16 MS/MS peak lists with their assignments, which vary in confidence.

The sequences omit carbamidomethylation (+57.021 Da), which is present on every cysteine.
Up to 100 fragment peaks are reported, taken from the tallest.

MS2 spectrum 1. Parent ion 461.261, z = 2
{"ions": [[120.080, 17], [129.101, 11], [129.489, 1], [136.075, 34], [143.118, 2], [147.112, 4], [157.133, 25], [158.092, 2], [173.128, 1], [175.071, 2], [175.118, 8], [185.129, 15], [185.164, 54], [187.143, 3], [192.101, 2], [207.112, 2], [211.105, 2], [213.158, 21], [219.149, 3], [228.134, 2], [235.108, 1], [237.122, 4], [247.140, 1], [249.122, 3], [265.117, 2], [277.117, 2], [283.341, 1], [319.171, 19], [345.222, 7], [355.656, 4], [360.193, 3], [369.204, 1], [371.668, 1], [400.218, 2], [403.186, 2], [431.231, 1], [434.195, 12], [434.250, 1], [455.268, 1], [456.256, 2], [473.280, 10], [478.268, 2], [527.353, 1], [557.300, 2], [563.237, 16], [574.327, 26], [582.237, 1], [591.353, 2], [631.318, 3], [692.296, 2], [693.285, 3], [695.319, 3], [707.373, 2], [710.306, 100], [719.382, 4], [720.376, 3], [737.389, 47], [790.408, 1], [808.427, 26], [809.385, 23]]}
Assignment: LAYTQGIR
Est. probability: 98%
Taxon: Caenorhabditis elegans
Fragment ions: 136.075 = Y immonium, 157.133 = a2, 158.092 = y1-NH3, 175.118 = y1, 185.129 = b2, 345.222 = y3, 360.193 = y6-H2O^2, 400.218 = int. TQGI, 431.231 = b4-H2O, 455.268 = y4-H2O, 456.256 = y4-NH3, 473.280 = y4, 557.300 = y5-NH3, 574.327 = y5, 719.382 = y6-H2O, 737.389 = y6, 790.408 = y7-H2O, 808.427 = y7

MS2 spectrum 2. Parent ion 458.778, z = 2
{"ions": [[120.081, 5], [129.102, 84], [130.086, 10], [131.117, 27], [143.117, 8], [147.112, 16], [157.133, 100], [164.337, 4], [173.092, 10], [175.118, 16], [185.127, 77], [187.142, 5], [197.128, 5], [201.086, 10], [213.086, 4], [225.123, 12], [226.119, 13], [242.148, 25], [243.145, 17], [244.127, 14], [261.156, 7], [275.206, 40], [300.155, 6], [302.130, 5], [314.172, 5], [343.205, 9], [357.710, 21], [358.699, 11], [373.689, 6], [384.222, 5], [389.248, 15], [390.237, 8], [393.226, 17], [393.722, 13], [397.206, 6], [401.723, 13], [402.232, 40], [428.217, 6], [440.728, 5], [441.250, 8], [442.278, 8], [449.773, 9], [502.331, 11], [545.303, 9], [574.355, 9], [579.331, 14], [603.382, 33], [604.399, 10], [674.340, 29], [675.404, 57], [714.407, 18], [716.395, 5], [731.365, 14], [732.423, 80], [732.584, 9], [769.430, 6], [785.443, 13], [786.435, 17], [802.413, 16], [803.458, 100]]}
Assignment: LAETLNKK
Est. probability: 99%
Taxon: Caenorhabditis elegans
Fragment ions: 129.102 = y1-H2O, 130.086 = y1-NH3, 147.112 = y1, 157.133 = a2, 173.092 = int. AE-CO, 185.127 = b2, 201.086 = int. AE, 243.145 = int. NK, 275.206 = y2, 314.172 = b3, 357.710 = y6-H2O^2, 389.248 = y3, 393.226 = y7-H2O^2, 393.722 = y7-NH3^2, 397.206 = b4-H2O, 402.232 = y7^2, 449.773 = precursor-H2O^2, 502.331 = y4, 603.382 = y5, 714.407 = y6-H2O, 732.423 = y6, 785.443 = y7-H2O, 786.435 = y7-NH3, 803.458 = y7

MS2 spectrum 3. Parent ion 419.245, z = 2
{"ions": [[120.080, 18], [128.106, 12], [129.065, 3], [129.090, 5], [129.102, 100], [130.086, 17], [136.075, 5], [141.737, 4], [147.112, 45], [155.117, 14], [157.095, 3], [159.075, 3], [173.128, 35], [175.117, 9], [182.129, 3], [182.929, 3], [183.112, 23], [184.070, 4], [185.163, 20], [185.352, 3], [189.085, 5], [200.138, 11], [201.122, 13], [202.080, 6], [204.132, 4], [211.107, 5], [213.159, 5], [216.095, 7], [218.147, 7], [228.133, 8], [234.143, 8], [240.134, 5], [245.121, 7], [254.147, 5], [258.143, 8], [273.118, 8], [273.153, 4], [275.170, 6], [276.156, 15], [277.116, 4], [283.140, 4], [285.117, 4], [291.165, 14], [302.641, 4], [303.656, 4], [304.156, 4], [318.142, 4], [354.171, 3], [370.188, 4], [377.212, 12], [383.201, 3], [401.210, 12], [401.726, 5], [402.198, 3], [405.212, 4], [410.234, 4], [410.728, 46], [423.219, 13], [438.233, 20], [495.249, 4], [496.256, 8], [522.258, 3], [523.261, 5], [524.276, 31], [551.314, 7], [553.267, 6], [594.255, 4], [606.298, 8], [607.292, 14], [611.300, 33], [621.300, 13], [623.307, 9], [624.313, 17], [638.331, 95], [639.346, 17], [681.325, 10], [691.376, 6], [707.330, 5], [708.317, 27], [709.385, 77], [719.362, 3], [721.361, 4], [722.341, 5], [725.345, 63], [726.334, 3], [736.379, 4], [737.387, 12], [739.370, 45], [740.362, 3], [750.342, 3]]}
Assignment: KASIFGSK
Est. probability: 95%
Taxon: Caenorhabditis elegans
Fragment ions: 120.080 = F immonium, 129.102 = y1-H2O, 130.086 = y1-NH3, 147.112 = y1, 182.129 = b2-H2O, 183.112 = b2-NH3, 200.138 = b2, 211.107 = y4-NH3^2, 234.143 = y2, 273.153 = y3-H2O, 291.165 = y3, 405.212 = int. SIFG, 410.234 = precursor-H2O^2, 410.728 = precursor-NH3^2, 438.233 = y4, 551.314 = y5, 691.376 = b7, 709.385 = y7

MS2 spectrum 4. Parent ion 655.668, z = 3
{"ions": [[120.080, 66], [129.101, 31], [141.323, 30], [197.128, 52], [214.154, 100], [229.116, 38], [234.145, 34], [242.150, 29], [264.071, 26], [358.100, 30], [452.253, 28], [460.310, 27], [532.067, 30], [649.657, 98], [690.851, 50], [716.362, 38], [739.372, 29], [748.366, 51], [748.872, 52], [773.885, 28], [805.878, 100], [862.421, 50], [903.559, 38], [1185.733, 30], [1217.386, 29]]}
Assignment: QLLDDSGM[+15.9949]DASIKDLLSK
Est. probability: 90%
Taxon: Caenorhabditis elegans
Fragment ions: 129.101 = y1-H2O, 214.154 = a2, 229.116 = int. LD, 234.145 = y2, 242.150 = b2, 452.253 = b4-H2O, 460.310 = y4, 649.657 = precursor-H2O^3, 690.851 = y13^2, 716.362 = y14-CH4SO^2, 748.366 = y14^2, 748.872 = y14^2 13C, 773.885 = y15-CH4SO^2, 805.878 = y15^2, 862.421 = y16^2, 903.559 = y8

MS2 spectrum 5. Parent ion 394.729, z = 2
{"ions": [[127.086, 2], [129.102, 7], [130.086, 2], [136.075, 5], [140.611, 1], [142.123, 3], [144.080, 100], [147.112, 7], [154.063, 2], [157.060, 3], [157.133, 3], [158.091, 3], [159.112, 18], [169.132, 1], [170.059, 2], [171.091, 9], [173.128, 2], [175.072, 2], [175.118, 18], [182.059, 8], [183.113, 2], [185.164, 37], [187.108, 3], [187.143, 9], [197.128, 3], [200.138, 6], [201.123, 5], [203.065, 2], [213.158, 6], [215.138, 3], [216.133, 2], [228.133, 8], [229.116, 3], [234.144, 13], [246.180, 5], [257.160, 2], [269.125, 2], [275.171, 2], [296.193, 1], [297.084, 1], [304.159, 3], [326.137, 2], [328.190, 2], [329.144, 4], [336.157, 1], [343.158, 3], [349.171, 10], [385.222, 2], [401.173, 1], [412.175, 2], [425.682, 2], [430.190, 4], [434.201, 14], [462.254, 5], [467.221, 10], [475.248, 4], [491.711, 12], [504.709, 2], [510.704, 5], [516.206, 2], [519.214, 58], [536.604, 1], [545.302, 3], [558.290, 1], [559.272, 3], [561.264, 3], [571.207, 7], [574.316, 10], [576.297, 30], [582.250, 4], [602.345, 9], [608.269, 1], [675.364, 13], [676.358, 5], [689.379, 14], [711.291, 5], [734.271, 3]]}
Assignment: VINIDSK
Est. probability: 95%
Taxon: Caenorhabditis elegans
Fragment ions: 129.102 = y1-H2O, 130.086 = y1-NH3, 147.112 = y1, 185.164 = a2, 213.158 = b2, 216.133 = y2-H2O, 234.144 = y2, 343.158 = int. NID, 349.171 = y3, 430.190 = int. NIDS, 462.254 = y4, 558.290 = y5-H2O, 559.272 = y5-NH3, 576.297 = y5, 689.379 = y6

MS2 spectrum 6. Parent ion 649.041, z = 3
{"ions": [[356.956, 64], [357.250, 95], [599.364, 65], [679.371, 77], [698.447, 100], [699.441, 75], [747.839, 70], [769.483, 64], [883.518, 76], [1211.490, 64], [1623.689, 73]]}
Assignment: LELSHVIAAQNAVLEPLK
Est. probability: 90%
Taxon: Caenorhabditis elegans
Fragment ions: 357.250 = y3, 679.371 = b6, 698.447 = y6, 769.483 = y7, 883.518 = y8

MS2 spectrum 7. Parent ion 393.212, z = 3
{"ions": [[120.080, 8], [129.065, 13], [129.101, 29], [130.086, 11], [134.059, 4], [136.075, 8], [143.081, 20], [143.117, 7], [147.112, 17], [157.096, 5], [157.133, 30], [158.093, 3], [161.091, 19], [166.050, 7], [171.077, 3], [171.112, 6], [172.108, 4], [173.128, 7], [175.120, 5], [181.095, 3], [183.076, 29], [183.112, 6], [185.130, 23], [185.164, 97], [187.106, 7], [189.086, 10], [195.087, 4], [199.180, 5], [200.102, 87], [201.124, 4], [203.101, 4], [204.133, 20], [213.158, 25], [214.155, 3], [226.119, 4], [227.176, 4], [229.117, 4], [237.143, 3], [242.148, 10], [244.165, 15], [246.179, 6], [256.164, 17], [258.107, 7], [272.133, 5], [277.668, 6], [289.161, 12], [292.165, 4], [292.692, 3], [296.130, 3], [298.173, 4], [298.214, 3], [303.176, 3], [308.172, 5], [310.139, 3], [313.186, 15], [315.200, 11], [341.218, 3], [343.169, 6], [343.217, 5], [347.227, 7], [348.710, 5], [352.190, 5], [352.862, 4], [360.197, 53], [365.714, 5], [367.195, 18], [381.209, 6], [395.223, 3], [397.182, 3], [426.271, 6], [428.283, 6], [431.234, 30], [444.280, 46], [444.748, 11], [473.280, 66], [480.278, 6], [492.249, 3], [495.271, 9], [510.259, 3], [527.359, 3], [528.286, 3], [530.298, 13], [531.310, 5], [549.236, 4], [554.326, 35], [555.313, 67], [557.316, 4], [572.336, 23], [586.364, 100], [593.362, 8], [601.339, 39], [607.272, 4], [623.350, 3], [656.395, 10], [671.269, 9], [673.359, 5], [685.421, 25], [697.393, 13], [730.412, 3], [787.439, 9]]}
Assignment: none found

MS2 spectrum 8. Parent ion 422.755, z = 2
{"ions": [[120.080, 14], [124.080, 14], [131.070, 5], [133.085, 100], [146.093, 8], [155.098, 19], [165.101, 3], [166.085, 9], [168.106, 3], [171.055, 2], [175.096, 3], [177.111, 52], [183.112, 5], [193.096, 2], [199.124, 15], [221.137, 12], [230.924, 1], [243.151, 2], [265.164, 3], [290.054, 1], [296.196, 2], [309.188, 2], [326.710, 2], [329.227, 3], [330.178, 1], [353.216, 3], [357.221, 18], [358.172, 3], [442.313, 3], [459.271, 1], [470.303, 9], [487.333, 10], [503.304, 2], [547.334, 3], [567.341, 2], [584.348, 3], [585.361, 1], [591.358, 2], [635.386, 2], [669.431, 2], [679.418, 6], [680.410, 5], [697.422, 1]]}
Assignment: not identified

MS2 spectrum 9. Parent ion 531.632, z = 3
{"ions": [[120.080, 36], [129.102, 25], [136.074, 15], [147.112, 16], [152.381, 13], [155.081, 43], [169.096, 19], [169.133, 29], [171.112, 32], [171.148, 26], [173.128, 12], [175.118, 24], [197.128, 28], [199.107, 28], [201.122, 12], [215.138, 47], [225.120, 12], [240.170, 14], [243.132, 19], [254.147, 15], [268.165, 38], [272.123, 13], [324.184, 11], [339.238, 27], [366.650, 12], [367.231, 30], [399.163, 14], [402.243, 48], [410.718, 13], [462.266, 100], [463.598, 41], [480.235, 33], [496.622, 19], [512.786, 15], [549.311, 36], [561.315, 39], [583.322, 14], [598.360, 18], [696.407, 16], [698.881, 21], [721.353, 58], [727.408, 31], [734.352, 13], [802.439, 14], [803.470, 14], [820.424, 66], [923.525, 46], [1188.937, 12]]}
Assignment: not identified

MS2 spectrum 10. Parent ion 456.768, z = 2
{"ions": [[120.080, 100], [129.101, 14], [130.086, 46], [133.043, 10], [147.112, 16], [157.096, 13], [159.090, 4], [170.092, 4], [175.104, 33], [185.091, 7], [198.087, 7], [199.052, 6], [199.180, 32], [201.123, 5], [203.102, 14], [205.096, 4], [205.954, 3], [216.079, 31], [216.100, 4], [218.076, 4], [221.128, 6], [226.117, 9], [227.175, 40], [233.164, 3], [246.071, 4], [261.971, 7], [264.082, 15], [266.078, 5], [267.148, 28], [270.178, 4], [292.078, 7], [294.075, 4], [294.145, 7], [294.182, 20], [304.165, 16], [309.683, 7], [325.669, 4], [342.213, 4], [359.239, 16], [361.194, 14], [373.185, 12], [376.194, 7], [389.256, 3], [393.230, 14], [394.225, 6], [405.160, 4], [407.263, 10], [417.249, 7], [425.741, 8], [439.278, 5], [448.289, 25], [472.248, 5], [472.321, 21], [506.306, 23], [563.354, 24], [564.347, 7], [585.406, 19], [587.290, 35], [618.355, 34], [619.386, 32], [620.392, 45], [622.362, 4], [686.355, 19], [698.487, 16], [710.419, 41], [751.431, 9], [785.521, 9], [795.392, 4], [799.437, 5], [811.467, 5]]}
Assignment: LLVPEWR
Est. probability: 60%
Fragment ions: 159.090 = W immonium, 199.180 = a2, 227.175 = b2, 294.145 = y4^2, 361.194 = y2, 587.290 = y4, 686.355 = y5, 799.437 = y6

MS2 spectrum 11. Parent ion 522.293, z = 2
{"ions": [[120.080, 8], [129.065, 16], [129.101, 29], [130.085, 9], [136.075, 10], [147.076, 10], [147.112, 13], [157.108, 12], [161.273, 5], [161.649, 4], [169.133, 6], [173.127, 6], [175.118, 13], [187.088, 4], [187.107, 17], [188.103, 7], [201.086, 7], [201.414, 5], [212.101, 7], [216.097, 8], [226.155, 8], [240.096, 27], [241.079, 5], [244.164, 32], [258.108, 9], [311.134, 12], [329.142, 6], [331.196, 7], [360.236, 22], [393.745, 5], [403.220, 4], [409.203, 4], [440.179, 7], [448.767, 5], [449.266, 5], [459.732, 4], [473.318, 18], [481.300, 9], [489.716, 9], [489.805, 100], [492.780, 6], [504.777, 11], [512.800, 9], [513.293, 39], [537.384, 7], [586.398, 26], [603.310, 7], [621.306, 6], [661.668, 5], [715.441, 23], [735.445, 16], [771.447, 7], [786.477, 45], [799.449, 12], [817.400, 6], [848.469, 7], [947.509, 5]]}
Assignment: EQAELLGKR
Est. probability: 90%
Taxon: Caenorhabditis elegans
Fragment ions: 157.108 = y1-H2O, 175.118 = y1, 240.096 = b2-H2O, 241.079 = b2-NH3, 258.108 = b2, 311.134 = b3-H2O, 329.142 = b3, 360.236 = y3, 393.745 = y7^2, 440.179 = b4-H2O, 448.767 = y8-H2O^2, 449.266 = y8-NH3^2, 473.318 = y4, 513.293 = precursor-H2O^2, 586.398 = y5, 715.441 = y6, 786.477 = y7

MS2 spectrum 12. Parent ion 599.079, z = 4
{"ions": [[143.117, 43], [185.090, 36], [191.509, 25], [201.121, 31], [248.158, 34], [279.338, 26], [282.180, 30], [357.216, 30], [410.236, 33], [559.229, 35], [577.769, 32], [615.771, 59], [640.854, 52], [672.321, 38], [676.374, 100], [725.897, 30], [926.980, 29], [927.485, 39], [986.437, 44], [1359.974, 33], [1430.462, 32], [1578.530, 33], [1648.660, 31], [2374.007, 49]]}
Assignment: ISVAGISSNNVAYLAHALHQVTK
Est. probability: 60%
Fragment ions: 201.121 = b2, 248.158 = y2, 282.180 = b3-H2O, 410.236 = b5-H2O, 640.854 = y11^2, 676.374 = y12^2, 725.897 = y13^2, 926.980 = y17^2, 927.485 = y17^2 13C

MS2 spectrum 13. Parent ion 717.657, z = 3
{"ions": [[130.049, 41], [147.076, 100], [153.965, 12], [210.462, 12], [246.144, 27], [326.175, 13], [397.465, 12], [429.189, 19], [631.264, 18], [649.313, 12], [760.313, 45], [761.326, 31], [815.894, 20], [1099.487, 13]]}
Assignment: VPESM[+15.9949]AEPLSDKTNNEM[+15.9949]VQ
Est. probability: 90%
Taxon: Caenorhabditis elegans
Fragment ions: 130.049 = y1-NH3, 147.076 = y1, 246.144 = y2, 760.313 = b7

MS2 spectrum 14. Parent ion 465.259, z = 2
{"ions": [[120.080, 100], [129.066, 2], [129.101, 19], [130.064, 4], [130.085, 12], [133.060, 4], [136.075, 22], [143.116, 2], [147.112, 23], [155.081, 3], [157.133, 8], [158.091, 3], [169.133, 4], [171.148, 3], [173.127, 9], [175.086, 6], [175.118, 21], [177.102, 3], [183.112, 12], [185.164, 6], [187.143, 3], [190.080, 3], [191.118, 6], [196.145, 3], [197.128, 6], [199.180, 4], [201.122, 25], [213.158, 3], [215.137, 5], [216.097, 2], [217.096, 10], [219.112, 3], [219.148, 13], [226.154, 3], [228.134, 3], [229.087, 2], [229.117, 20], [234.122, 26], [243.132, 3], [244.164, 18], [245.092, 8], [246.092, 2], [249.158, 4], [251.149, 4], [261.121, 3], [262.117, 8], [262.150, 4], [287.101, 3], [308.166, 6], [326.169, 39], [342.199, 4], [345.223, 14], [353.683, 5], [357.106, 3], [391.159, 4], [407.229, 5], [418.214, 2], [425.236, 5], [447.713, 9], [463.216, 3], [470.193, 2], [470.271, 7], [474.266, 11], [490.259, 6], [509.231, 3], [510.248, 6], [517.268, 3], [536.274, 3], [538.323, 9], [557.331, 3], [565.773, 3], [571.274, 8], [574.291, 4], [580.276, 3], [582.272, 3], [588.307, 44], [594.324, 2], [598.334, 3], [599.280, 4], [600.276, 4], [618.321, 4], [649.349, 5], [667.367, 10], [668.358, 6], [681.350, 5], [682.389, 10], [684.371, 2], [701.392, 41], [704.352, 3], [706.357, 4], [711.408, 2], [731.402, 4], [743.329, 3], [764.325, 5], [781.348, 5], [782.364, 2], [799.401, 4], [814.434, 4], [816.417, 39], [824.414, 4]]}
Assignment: LDINEGLR
Est. probability: 90%
Taxon: Caenorhabditis elegans
Fragment ions: 158.091 = y1-NH3, 175.118 = y1, 201.122 = a2, 229.117 = b2, 342.199 = b3, 345.223 = y3, 474.266 = y4, 588.307 = y5, 684.371 = y6-NH3, 701.392 = y6, 816.417 = y7

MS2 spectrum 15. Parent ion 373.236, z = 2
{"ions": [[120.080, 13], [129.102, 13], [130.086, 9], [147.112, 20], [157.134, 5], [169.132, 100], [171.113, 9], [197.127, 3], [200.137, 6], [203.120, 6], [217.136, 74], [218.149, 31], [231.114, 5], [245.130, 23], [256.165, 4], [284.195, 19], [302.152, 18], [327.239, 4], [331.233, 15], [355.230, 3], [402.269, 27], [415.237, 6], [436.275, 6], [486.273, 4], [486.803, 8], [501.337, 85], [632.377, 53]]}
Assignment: MIIGLAK
Est. probability: 70%
Fragment ions: 129.102 = y1-H2O, 130.086 = y1-NH3, 147.112 = y1, 171.113 = int. IG, 200.137 = y2-H2O, 217.136 = a2, 218.149 = y2, 245.130 = b2, 284.195 = int. IIG, 331.233 = y3, 355.230 = int. IGLA, 415.237 = b4, 501.337 = y5

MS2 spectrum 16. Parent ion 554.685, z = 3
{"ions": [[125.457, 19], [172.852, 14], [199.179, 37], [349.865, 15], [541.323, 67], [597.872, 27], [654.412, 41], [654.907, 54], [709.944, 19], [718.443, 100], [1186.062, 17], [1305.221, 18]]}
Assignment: LLQLLPQLTRPITR
Est. probability: 90%
Taxon: Caenorhabditis elegans
Fragment ions: 199.179 = a2, 541.323 = y9^2, 597.872 = y10^2, 654.412 = y11^2, 718.443 = y12^2

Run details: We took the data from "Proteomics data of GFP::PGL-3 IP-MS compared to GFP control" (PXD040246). The sample under study is from Caenorhabditis elegans. The sample: material: embryos; treatment: heat stress (26 °C); extract: GFP-Trap immunoprecipitation. Proteolysis: trypsin. MS2 spectra: HCD, acquired on Orbitrap Exploris 480.